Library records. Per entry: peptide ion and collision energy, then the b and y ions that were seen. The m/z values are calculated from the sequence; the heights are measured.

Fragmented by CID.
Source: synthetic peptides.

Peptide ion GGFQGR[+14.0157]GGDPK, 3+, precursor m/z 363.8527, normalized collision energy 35
mz:244.166 int:529 y2
mz:262.119 int:30 b3
mz:309.161 int:10 b6²⁺
mz:350.690 int:60 y7²⁺
mz:390.177 int:40 b4
mz:414.720 int:150 y8²⁺
mz:423.696 int:999 b9²⁺
mz:473.235 int:10 y5
mz:488.254 int:100 y9²⁺

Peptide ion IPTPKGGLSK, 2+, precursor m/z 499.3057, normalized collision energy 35
mz:147.113 int:15 y1
mz:211.144 int:89 b2
mz:234.145 int:30 y2
mz:295.187 int:45 y6²⁺
mz:312.192 int:134 b3
mz:343.713 int:45 y7²⁺
mz:394.237 int:432 y8²⁺
mz:404.250 int:15 y4
mz:426.253 int:45 b9²⁺
mz:442.764 int:999 y9²⁺
mz:461.272 int:60 y5
mz:537.340 int:15 b5
mz:589.367 int:30 y6
mz:686.420 int:522 y7
mz:764.466 int:60 b8
mz:787.467 int:313 y8
mz:851.499 int:89 b9
mz:884.520 int:119 y9

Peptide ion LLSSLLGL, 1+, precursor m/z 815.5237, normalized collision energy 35
mz:314.207 int:40 b3
mz:401.239 int:190 b4
mz:415.292 int:30 y4
mz:502.324 int:120 y5
mz:514.324 int:559 b5
mz:589.356 int:170 y6
mz:627.408 int:999 b6
mz:684.429 int:619 b7
mz:702.440 int:140 y7

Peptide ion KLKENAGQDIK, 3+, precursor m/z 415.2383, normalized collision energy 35
mz:147.113 int:70 y1
mz:242.186 int:100 b2
mz:260.197 int:340 y2
mz:307.187 int:30 b5²⁺
mz:316.174 int:30 y6²⁺
mz:370.281 int:20 b3
mz:371.216 int:50 b7²⁺
mz:373.196 int:20 y7²⁺
mz:437.717 int:60 y8²⁺
mz:492.759 int:999 b9²⁺
mz:499.324 int:10 b4
mz:501.764 int:360 y9²⁺
mz:503.282 int:80 y4
mz:549.301 int:190 b10²⁺
mz:558.306 int:190 y10²⁺
mz:560.304 int:30 y5
mz:613.367 int:30 b5
mz:631.341 int:40 y6

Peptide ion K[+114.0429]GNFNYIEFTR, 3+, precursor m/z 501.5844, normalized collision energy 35
mz:175.119 int:20 y1
mz:276.167 int:60 y2
mz:276.642 int:20 y4²⁺
mz:300.167 int:10 b2
mz:333.184 int:210 y5²⁺
mz:338.164 int:50 b5²⁺
mz:414.210 int:70 b3
mz:419.696 int:390 b6²⁺
mz:423.235 int:270 y3
mz:471.738 int:20 y7²⁺
mz:476.238 int:869 b7²⁺
mz:540.759 int:120 b8²⁺
mz:545.272 int:10 y8²⁺
mz:552.278 int:999 y4
mz:561.278 int:20 b4
mz:614.293 int:60 b9²⁺
mz:664.817 int:30 b10²⁺
mz:665.362 int:330 y5
mz:675.321 int:70 b5
mz:828.425 int:40 y6
mz:838.384 int:180 b6
mz:951.468 int:20 b7

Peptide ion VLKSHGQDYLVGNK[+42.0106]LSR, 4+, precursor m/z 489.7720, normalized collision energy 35
mz:175.119 int:20 y1
mz:188.121 int:10 y3²⁺
mz:213.160 int:10 b2
mz:262.151 int:250 y2
mz:273.174 int:40 y4²⁺
mz:330.195 int:70 y5²⁺
mz:341.255 int:10 b3
mz:358.706 int:170 y6²⁺
mz:375.235 int:320 y3
mz:375.716 int:60 b7²⁺
mz:381.205 int:10 b10³⁺
mz:408.240 int:50 y7²⁺
mz:414.228 int:70 b11³⁺
mz:433.230 int:70 b8²⁺
mz:464.782 int:10 y8²⁺
mz:471.249 int:50 b13³⁺
mz:514.762 int:50 b9²⁺
mz:527.951 int:999 b14³⁺
mz:545.341 int:70 y4
mz:546.314 int:20 y9²⁺
mz:565.346 int:60 b5
mz:571.304 int:270 b10²⁺
mz:594.656 int:40 b16³⁺
mz:603.828 int:10 y10²⁺
mz:620.838 int:340 b11²⁺
mz:622.367 int:70 b6
mz:649.349 int:120 b12²⁺
mz:659.383 int:30 y5
mz:706.370 int:60 b13²⁺
mz:716.405 int:160 y6
mz:791.423 int:160 b14²⁺

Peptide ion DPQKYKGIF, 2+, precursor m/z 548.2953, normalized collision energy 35
mz:409.214 int:20 b7²⁺
mz:442.255 int:30 y7²⁺
mz:464.287 int:10 y4
mz:465.756 int:100 b8²⁺
mz:490.782 int:999 y8²⁺
mz:627.350 int:40 y5
mz:755.445 int:50 y6
mz:760.399 int:20 b6
mz:883.504 int:10 y7
mz:930.504 int:10 b8

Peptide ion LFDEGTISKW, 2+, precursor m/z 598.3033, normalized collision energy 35
mz:205.097 int:592 y1
mz:261.160 int:234 b2
mz:317.682 int:25 y5²⁺
mz:333.192 int:296 y2
mz:346.192 int:25 y6²⁺
mz:376.187 int:123 b3
mz:420.224 int:358 y3
mz:468.227 int:99 y8²⁺
mz:496.258 int:197 b9²⁺
mz:505.229 int:284 b4
mz:533.308 int:197 y4
mz:562.251 int:222 b5
mz:634.356 int:86 y5
mz:663.298 int:148 b6
mz:691.377 int:370 y6
mz:776.383 int:308 b7
mz:820.420 int:197 y7
mz:863.415 int:136 b8
mz:935.447 int:913 y8
mz:991.509 int:999 b9
mz:1082.515 int:111 y9

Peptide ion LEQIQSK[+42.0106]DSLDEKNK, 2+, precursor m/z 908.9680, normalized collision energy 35
mz:261.156 int:40 y2
mz:371.193 int:290 b3
mz:389.251 int:100 y3
mz:484.277 int:130 b4
mz:518.293 int:360 y4
mz:559.788 int:10 y9²⁺
mz:592.812 int:30 b10²⁺
mz:603.304 int:20 y10²⁺
mz:612.335 int:90 b5
mz:633.320 int:200 y5
mz:650.325 int:10 b11²⁺
mz:667.333 int:20 y11²⁺
mz:699.367 int:50 b6
mz:714.846 int:40 b12²⁺
mz:723.875 int:200 y12²⁺
mz:746.404 int:90 y6
mz:778.894 int:589 b13²⁺
mz:787.905 int:360 y13²⁺
mz:833.436 int:999 y7
mz:835.915 int:40 b14²⁺
mz:852.426 int:150 y14²⁺
mz:869.473 int:120 b7
mz:948.463 int:390 y8
mz:984.500 int:370 b8
mz:1071.532 int:40 b9
mz:1118.569 int:250 y9
mz:1184.616 int:80 b10
mz:1205.601 int:879 y10
mz:1299.643 int:320 b11
mz:1333.659 int:300 y11
mz:1428.685 int:130 b12
mz:1446.743 int:220 y12
mz:1556.780 int:60 b13
mz:1574.802 int:30 y13
mz:1670.823 int:50 b14

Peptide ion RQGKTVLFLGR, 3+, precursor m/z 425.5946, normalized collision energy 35
mz:173.116 int:120 y3²⁺
mz:175.119 int:50 y1
mz:232.140 int:90 y2
mz:235.645 int:10 b4²⁺
mz:246.650 int:40 y4²⁺
mz:285.167 int:50 b2
mz:286.169 int:60 b5²⁺
mz:303.192 int:60 y5²⁺
mz:335.703 int:180 b6²⁺
mz:342.188 int:290 b3
mz:345.224 int:330 y3
mz:352.726 int:30 y6²⁺
mz:392.245 int:370 b7²⁺
mz:403.250 int:100 y7²⁺
mz:465.780 int:50 b8²⁺
mz:470.283 int:699 b4
mz:492.293 int:999 y4
mz:495.808 int:10 y9²⁺
mz:522.322 int:60 b9²⁺
mz:550.832 int:20 b10²⁺
mz:559.838 int:20 y10²⁺
mz:571.331 int:90 b5
mz:605.377 int:809 y5
mz:670.399 int:60 b6
mz:704.445 int:140 y6
mz:783.484 int:10 b7
mz:805.493 int:30 y7

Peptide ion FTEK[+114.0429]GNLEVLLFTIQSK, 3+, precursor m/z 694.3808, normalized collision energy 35
mz:234.145 int:80 y2
mz:249.123 int:20 b2
mz:339.166 int:20 b5²⁺
mz:362.203 int:160 y3
mz:378.166 int:40 b3
mz:396.188 int:10 b6²⁺
mz:418.747 int:30 y7²⁺
mz:452.730 int:30 b7²⁺
mz:475.287 int:360 y4
mz:517.251 int:80 b8²⁺
mz:524.824 int:40 y9²⁺
mz:566.785 int:200 b9²⁺
mz:576.335 int:420 y5
mz:589.345 int:90 y10²⁺
mz:620.304 int:120 b4
mz:623.327 int:559 b10²⁺
mz:677.325 int:250 b5
mz:679.869 int:490 b11²⁺
mz:702.909 int:10 y12²⁺
mz:723.404 int:999 y6
mz:731.419 int:80 y13²⁺
mz:753.404 int:160 b12²⁺
mz:791.368 int:60 b6
mz:803.927 int:320 b13²⁺
mz:836.488 int:430 y7
mz:852.488 int:180 y14²⁺
mz:860.469 int:200 b14²⁺
mz:904.452 int:110 b7
mz:917.009 int:110 y15²⁺
mz:924.499 int:220 b15²⁺
mz:949.572 int:170 y8
mz:967.533 int:50 y16²⁺
mz:968.015 int:200 b16²⁺
mz:1033.495 int:60 b8
mz:1048.640 int:70 y9
mz:1132.563 int:90 b9
mz:1177.683 int:20 y10
mz:1245.647 int:40 b10
mz:1358.731 int:20 b11

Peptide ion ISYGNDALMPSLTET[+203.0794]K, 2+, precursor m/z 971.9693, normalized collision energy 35
mz:421.208 int:20 b4
mz:451.240 int:50 y2
mz:535.251 int:70 b5
mz:555.273 int:20 y8²⁺
mz:580.282 int:30 y3
mz:611.815 int:40 y9²⁺
mz:647.334 int:30 y10²⁺
mz:650.278 int:240 b6
mz:681.330 int:90 y4
mz:704.847 int:350 y11²⁺
mz:721.315 int:200 b7
mz:761.869 int:40 y12²⁺
mz:790.380 int:30 y13²⁺
mz:794.414 int:50 y5
mz:834.399 int:999 b8
mz:881.446 int:30 y6
mz:915.427 int:10 y15²⁺
mz:978.499 int:140 y7
mz:1062.492 int:30 b10
mz:1109.539 int:799 y8
mz:1149.525 int:30 b11
mz:1222.624 int:220 y9
mz:1262.609 int:150 b12
mz:1293.661 int:160 y10
mz:1363.656 int:70 b13
mz:1408.688 int:60 y11
mz:1492.699 int:80 b14
mz:1522.730 int:20 y12
mz:1579.752 int:40 y13
mz:1742.815 int:100 y14
mz:1796.826 int:10 b15

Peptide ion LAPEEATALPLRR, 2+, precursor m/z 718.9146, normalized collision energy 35
mz:413.767 int:20 y7²⁺
mz:444.304 int:40 y3
mz:449.285 int:230 y8²⁺
mz:513.806 int:190 y9²⁺
mz:540.266 int:20 b5
mz:541.357 int:140 y4
mz:578.328 int:20 y10²⁺
mz:611.304 int:60 b6
mz:626.854 int:999 y11²⁺
mz:654.441 int:60 y5
mz:662.373 int:70 y12²⁺
mz:725.478 int:20 y6
mz:783.388 int:30 b8
mz:826.526 int:40 y7
mz:896.472 int:30 b9
mz:897.563 int:60 y8
mz:1026.605 int:10 y9
mz:1252.701 int:20 y11
mz:1262.710 int:140 b12